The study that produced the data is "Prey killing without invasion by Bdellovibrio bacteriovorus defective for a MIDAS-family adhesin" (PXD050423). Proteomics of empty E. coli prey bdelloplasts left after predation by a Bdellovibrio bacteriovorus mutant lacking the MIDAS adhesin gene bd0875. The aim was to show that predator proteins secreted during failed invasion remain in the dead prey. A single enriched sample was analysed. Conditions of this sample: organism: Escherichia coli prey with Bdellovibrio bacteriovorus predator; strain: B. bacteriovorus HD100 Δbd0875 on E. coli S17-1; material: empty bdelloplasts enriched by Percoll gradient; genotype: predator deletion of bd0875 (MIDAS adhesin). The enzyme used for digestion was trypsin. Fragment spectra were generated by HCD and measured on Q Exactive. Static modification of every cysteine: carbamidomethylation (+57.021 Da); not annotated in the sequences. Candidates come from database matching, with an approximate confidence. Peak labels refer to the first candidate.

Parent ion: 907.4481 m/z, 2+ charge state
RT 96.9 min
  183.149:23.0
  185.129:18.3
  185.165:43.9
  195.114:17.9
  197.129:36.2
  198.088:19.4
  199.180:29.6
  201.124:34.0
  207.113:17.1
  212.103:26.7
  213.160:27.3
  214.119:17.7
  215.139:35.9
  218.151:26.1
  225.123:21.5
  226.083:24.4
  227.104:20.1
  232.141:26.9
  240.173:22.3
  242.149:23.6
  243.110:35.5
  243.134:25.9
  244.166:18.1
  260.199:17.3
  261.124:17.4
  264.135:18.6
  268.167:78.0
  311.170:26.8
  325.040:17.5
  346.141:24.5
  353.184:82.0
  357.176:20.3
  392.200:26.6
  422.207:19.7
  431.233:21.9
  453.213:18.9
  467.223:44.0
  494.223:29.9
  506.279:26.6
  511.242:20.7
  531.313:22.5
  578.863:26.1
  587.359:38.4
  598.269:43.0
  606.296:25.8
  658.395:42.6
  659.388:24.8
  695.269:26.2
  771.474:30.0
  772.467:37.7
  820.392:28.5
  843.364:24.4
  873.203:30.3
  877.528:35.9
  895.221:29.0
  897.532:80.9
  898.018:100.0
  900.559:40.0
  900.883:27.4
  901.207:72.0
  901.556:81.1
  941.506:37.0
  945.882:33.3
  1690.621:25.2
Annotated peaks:
- 218.151: y2
- 531.313: y5
- 659.388: y6
- 772.467: y7
- 225.123: b2
- 353.184: b3
- 467.223: b4
- 598.269: b5
- 843.364: b7
- 201.124: y2-NH3
- 207.113: b2-H2O
- 695.269: b6-NH3
- 197.129: a2
Leading candidate: [Gln->pyro-Glu]-QLQNMNMAQLQAEIAK, 0.99
PTMs: cyclisation to pyroglutamate on the N-terminus
Mass error: -2.5 ppm
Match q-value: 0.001
Measured neutral mass: 1812.882 Da
Residues whose order the peaks leave open: Q1-L2, N6-M7, A8-Q9, A12-I14, A15-K16